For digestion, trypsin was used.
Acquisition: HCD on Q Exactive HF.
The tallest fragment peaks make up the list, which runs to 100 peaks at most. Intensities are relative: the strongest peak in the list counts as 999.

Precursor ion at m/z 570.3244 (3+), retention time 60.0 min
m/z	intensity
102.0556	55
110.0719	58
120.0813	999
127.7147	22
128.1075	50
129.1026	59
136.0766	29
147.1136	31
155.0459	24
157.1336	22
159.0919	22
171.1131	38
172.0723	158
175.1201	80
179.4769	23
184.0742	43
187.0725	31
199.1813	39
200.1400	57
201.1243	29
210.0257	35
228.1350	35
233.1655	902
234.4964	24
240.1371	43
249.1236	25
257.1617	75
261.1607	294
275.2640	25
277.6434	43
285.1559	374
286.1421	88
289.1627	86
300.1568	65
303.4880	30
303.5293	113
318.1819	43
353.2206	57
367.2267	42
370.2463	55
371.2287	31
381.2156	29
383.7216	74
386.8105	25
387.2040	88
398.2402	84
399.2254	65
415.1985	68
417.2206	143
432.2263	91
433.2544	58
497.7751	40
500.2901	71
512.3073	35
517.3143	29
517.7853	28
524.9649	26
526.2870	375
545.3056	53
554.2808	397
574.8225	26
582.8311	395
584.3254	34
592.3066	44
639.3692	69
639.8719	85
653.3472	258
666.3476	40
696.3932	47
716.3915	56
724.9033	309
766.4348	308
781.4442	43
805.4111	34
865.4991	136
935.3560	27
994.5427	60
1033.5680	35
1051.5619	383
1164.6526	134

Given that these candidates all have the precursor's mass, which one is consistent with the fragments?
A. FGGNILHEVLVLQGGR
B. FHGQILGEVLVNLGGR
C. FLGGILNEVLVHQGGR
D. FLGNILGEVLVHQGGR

Candidate D.

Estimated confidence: secure
Explained peaks:
ion	m/z
y1	175.1201
y3	289.1627
y4	417.2206
y5	554.2808
y5++	277.6434
y6	653.3472
y7	766.4348
y7++	383.7216
y8	865.4991
y8++	433.2544
y9	994.5427
y9++	497.7751
y10	1051.5619
y10++	526.2870
y11	1164.6526
y11++	582.8311
y12++	639.3692
y13++	696.3932
y14++	724.9033
y15++	781.4442
b2	261.1607
b3	318.1819
b4	432.2263
b5	545.3056
y14-NH3++	716.3915
b4-NH3	415.1985
a2	233.1655
a5	517.3143
internal-LG	171.1131
internal-GN	172.0723
internal-GE	187.0725
internal-NI-CO	200.1400
internal-NI	228.1350
internal-LGN	285.1559
internal-GEV	286.1421
internal-LGE	300.1568
internal-LGNI	398.2402
internal-LGEV	399.2254
imm(E)	102.0556
imm(H)	110.0719
imm(F)	120.0813
y12++ isotope	639.8719